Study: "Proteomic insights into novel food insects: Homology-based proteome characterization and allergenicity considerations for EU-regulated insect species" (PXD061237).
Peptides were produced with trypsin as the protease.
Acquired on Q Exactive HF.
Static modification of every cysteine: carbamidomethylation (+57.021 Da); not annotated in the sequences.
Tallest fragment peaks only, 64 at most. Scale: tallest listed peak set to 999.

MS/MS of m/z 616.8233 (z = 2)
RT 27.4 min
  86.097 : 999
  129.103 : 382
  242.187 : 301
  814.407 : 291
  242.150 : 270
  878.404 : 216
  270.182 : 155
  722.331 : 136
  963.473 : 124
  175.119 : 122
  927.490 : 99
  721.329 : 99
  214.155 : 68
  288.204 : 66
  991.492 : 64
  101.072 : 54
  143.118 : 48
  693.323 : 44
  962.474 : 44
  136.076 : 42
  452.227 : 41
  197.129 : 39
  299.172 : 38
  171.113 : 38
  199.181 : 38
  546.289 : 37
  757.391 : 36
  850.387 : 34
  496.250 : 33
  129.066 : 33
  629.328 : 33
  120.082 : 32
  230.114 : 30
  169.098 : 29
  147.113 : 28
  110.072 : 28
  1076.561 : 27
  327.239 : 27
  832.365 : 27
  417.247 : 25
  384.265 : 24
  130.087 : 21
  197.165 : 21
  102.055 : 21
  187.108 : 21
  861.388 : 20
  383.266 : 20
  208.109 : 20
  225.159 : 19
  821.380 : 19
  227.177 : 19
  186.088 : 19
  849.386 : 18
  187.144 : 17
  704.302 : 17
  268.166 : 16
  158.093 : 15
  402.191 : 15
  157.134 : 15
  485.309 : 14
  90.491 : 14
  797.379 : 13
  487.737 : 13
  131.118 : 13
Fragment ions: 175.12 y1, 288.20 y2, 417.25 y3, 546.29 y4, 693.32 y5, 821.38 y6, 878.40 y7, 991.49 y8, 496.25 y8^2, 129.07 b2, 242.15 b3, 158.09 y1-NH3, 629.33 y5-CH4SO, 757.39 y6-CH4SO, 402.19 y6-H2O^2, 814.41 y7-CH4SO, 861.39 y7-NH3, 927.49 y8-CH4SO, 487.74 y8-NH3^2, 101.07 a2, 214.16 a3, 143.12 internal-GI-CO, 171.11 internal-GI, 186.09 internal-GQ, 199.18 internal-IL-CO, 227.18 internal-IL, 299.17 internal-LGQ, 86.10 imm L/I, 102.06 imm E
Top candidate: AGILGQM[Oxidation]EELR
ID confidence: high
Alternative assignments: none
PTMs: oxidation on M7
Molecular formula: C51H89N15O18S
Calculated mass: 1231.6231 Da
Cleavages seen: 9 of 10
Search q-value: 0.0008
Observed mass: 1231.632 Da
Residues whose order the peaks leave open: A1-G2